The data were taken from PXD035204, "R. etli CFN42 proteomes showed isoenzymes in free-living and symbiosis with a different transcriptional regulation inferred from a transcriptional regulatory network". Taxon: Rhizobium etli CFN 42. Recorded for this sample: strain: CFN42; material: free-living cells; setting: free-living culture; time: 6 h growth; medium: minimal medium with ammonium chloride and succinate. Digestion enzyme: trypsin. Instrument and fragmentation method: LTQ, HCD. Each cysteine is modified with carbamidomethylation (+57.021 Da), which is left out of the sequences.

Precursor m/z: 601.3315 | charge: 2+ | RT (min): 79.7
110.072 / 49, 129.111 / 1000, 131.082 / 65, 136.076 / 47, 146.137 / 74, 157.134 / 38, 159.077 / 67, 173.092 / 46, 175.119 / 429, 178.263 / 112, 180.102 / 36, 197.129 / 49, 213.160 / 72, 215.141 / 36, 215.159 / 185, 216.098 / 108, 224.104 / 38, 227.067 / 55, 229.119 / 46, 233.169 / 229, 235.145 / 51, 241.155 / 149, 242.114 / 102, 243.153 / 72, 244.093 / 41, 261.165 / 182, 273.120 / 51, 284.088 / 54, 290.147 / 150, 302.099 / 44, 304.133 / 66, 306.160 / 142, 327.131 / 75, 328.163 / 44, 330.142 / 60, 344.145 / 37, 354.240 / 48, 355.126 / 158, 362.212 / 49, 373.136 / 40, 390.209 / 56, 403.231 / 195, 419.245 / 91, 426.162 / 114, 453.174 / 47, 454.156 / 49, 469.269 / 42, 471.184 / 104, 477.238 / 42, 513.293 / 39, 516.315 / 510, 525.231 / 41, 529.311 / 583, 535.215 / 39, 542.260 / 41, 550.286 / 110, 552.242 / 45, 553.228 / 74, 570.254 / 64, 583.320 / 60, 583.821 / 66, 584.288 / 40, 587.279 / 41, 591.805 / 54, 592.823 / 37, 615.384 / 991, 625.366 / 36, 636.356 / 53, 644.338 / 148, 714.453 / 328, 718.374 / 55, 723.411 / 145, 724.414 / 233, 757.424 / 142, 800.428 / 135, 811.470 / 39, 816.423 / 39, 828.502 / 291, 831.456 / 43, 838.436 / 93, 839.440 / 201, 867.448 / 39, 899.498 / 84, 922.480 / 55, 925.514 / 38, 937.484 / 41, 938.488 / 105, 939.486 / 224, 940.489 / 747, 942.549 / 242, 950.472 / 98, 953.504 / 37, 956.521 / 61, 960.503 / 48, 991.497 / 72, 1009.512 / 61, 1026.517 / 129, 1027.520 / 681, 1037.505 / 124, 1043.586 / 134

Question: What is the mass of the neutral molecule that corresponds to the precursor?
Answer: M = (m/z − 1.00728) × 2 = 1200.648 Da.

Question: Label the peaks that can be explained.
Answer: 175.119 (y(1) +R); 290.147 (y(2) +D); 403.231 (y(3) +L); 516.315 (y(4) +L); 615.384 (y(5) +V); 714.453 (y(6) +V); 828.502 (y(7) +N); 1043.586 (y(9) +TN); 159.077 (b(2) +GT); 587.279 (b(6)); 273.120 (y(2)-NH3); 811.470 (y(7)-NH3); 925.514 (y(8)-NH3); 513.293 (y(9)-H2O²⁺); 242.114 (b(3)-H2O); 471.184 (b(5)-NH3); 570.254 (b(6)-NH3); 131.082 (a(2)); 592.823 (p-NH3²⁺); 328.163 (internal NNV); 330.142 (internal TNN)

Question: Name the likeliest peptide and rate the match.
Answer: GTTNNVVLLDR [99%]

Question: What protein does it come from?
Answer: Transport secretion system IV, VirB10 protein (virB10a, Q2K2E3), residues 204 to 214.